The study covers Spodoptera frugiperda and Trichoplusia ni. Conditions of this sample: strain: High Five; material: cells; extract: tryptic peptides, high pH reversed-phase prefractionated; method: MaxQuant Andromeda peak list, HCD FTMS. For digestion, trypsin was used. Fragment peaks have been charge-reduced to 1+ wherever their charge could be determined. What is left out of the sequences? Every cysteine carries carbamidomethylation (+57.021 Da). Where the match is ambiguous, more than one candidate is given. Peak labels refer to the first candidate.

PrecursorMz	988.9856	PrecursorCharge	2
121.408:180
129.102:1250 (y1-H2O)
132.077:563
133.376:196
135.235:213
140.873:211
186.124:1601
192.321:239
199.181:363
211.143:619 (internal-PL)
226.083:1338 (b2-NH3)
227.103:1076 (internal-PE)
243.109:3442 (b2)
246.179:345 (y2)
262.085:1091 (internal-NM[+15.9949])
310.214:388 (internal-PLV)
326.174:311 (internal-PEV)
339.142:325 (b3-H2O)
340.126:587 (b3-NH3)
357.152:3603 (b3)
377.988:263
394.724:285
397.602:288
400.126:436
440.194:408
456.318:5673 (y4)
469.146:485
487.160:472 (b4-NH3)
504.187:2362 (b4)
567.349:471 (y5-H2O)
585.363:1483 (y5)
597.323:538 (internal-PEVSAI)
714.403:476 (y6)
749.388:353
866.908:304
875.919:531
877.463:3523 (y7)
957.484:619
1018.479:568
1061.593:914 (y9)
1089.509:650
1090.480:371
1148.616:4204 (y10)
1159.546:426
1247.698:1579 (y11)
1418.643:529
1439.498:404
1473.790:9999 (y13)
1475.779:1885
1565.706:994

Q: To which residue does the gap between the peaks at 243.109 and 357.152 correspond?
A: The distance between the peaks is 114.043, which fits the residue mass of asparagine (N), 114.043.

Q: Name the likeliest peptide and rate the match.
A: NQNM[+15.9949]PEVSAIYEEPLVK
Chance of being right: 0.99
Could also be: none found

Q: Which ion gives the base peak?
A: At m/z 1473.790: y13, corresponding to the last 13 residues (PEVSAIYEEPLVK), charge 1+.

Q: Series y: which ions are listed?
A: y2, y4, y5, y6, y7, y9, y10, y11 and y13.

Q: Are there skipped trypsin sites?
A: The peptide contains none.